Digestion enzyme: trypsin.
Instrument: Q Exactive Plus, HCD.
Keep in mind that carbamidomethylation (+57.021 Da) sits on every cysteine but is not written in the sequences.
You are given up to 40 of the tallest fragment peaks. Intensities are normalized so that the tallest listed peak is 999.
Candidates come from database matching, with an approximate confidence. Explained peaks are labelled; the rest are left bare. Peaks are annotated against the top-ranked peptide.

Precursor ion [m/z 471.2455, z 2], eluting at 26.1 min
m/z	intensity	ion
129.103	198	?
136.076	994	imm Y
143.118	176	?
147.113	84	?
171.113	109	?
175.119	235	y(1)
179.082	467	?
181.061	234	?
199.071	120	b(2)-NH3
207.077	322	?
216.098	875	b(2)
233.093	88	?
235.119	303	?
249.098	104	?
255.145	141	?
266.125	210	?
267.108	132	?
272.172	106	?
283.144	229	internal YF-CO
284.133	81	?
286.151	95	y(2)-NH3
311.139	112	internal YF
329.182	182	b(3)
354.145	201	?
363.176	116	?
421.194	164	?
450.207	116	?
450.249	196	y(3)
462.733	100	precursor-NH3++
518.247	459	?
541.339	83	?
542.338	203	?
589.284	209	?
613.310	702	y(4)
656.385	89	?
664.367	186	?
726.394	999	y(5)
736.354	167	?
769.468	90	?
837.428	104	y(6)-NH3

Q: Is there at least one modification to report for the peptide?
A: Modifications to report: none.

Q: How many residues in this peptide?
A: Residue count: 7.

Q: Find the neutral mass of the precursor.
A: 940.476 Da. Working: subtract the proton mass 1.00728 from the m/z, then multiply by 2.

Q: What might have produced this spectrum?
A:
#1 SQLYFQR, 0.98

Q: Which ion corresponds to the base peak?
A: The identity of the m/z 726.394 peak is y(5): the last 5 residues (LYFQR), charge 1+.